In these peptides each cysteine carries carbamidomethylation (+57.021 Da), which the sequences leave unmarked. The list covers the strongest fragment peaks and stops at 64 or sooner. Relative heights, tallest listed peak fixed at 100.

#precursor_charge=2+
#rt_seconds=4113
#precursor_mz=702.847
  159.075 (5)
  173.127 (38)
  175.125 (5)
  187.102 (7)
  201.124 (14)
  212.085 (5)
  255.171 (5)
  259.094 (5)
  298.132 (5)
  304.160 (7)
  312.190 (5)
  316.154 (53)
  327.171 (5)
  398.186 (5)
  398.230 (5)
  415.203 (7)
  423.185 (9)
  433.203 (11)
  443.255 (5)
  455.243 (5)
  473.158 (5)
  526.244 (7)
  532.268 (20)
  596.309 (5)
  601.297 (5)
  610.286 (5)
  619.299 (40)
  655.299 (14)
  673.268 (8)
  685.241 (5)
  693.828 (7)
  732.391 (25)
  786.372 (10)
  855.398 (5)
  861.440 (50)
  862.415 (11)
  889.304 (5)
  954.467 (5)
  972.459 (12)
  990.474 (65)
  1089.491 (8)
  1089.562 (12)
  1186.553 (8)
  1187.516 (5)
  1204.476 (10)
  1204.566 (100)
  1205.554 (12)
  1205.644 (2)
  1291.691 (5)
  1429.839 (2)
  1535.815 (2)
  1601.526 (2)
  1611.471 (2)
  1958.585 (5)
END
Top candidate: TVDVEELSVEER 99%
Modifications: none; Molecular formula: C58H97N15O25; Calculated mass: 1403.6780 Da; Bond coverage: 9 of 11; Protein's organism: Arabidopsis thaliana; Measured neutral mass: 1403.679 Da
Fragment annotation: 173.127 = a2 | 201.124 = b2 | 259.094 = internal EE | 304.160 = y2 | 316.154 = b3 | 433.203 = y3 | 526.244 = b5-18 | 532.268 = y4 | 601.297 = y5-18 | 619.299 = y5 | 655.299 = b6-18 | 693.828 = prec-18^2 | 732.391 = y6 | 786.372 = b7 | 855.398 = b8-18 | 861.440 = y7 | 954.467 = b9-18 | 972.459 = y8-18 | 990.474 = y8 | 1089.562 = y9 | 1186.553 = y10-18 | 1204.566 = y10

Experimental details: Sample from Arabidopsis thaliana. The proteins had been digested by trypsin. Instrument: TripleTOF 5600.